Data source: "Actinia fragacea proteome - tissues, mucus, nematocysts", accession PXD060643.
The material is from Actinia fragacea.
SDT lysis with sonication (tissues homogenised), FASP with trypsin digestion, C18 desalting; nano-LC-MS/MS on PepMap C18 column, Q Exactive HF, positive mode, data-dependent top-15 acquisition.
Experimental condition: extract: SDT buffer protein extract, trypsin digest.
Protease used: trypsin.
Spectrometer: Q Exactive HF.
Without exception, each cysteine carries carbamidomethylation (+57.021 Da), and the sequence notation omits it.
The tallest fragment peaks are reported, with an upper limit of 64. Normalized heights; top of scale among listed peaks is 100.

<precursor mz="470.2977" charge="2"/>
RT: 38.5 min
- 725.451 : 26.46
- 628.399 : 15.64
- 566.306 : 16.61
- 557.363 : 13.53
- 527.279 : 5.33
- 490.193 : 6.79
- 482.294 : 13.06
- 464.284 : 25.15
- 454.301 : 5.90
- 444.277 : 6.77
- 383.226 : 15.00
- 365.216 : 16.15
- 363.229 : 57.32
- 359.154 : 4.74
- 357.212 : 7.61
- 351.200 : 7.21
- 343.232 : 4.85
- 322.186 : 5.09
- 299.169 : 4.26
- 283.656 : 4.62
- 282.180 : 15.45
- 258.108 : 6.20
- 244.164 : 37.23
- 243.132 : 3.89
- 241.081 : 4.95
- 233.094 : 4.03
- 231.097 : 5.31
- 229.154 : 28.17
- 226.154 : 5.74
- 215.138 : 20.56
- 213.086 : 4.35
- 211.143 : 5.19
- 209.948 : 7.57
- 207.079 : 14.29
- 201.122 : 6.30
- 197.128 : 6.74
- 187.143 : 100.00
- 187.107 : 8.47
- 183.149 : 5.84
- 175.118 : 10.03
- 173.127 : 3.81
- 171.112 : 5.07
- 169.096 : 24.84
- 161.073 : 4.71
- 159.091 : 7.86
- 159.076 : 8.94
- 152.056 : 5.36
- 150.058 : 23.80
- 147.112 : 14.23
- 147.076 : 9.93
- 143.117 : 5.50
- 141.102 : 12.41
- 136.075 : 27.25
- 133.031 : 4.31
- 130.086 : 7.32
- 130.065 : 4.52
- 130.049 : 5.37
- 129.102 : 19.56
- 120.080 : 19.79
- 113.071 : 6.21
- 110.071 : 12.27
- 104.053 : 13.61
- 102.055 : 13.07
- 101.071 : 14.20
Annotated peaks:
y1-18: 129.102
y1-17: 130.086
int(PA-28): 141.102
y1: 147.112
int(PA): 169.096
int(TV-28): 173.127
int(IP-28): 183.149
a2: 187.143
b2-18: 197.128
int(TV): 201.122
int(IP): 211.143
b2: 215.138
y2-18: 226.154
y2: 244.164
int(IPA): 282.180
y3: 343.232
y7^2+: 363.229
b4-18: 365.216
b4: 383.226
y4: 444.277
int(PAITV): 482.294
y5: 557.363
y6: 628.399
y7: 725.451
Matches:
1. TIPAITVPK (prob. 99%)
Formula: C44H78N10O12
Monoisotopic mass: 938.5801 Da
Backbone bonds with an ion: 7 of 8
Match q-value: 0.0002
Protein: Phosphatidylinositol-binding clathrin assembly protein LAP-like (LOC116291322, A0A6P8HNZ9)
Protein positions: 296-304
Peptide ends: one end was not made by the enzyme
Residues the ladder does not order: T1-I2